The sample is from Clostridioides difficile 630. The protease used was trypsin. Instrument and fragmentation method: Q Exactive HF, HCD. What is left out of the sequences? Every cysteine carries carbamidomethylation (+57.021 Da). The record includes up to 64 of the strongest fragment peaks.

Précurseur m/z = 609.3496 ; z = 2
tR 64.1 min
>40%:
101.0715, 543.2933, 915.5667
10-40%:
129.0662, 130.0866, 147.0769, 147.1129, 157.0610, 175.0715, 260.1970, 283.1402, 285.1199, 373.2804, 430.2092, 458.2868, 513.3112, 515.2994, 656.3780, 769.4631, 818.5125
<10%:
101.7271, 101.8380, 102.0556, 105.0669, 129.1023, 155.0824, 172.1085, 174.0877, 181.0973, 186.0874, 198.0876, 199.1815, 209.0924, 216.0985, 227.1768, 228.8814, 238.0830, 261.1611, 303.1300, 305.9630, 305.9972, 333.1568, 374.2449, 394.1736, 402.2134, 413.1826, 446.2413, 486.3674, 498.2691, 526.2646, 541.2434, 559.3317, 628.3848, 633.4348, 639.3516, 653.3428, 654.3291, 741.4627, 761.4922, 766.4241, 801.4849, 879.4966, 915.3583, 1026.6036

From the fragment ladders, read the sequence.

A neutral mass of 1216.685 Da follows from the precursor at m/z 609.3496 with charge 2+.

y ions, from the C-terminus, starting at water plus a proton (19.018):
y1 147.1129: +128.0951 = K
y2 260.1970: +113.0841 = L/I
y3 373.2804: +113.0834 = L/I
y4 486.3674: +113.0870 = L/I
y5 633.4348: +147.0674 = F
y6 761.4922: +128.0574 = Q
y7 818.5125: +57.0203 = G
y8 915.5667: +97.0542 = P
MH+ - last y ion: 302.13 = a gap of unknown composition

b ladder (N-terminus first), start = proton (1.007):
b2 175.0715: +174.0642 = possibly S + S
b3 303.1300: +128.0585 = Q

So far the sequence reads [gap 174.0642]QPGQFLLLK, with masses in place of the unread parts. Leu and Ile weigh the same, so both are written L.

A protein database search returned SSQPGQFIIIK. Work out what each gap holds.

174.0642 = SS (calculated 174.064)
Calculated mass 1216.682 Da; observed 1216.685 Da.

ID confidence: high
What each peak is: 147.1129 [y1] | 260.1970 [y2] | 373.2804 [y3] | 486.3674 [y4] | 633.4348 [y5] | 761.4922 [y6] | 818.5125 [y7] | 915.5667 [y8] | 458.2868 [y8^2] | 175.0715 [b2] | 303.1300 [b3] | 129.1023 [y1-H2O] | 130.0866 [y1-NH3] | 801.4849 [y7-NH3] | 1026.6036 [y9-NH3] | 157.0610 [b2-H2O] | 285.1199 [b3-H2O] | 147.0769 [a2] | 283.1402 [int(QPG)] | 333.1568 [int(GQF)] | 374.2449 [int(FII)] | 430.2092 [int(PGQF)] | 446.2413 [int(GQFI)] | 543.2933 [int(PGQFI)] | 656.3780 [int(PGQFII)] | 101.0715 [imm Q]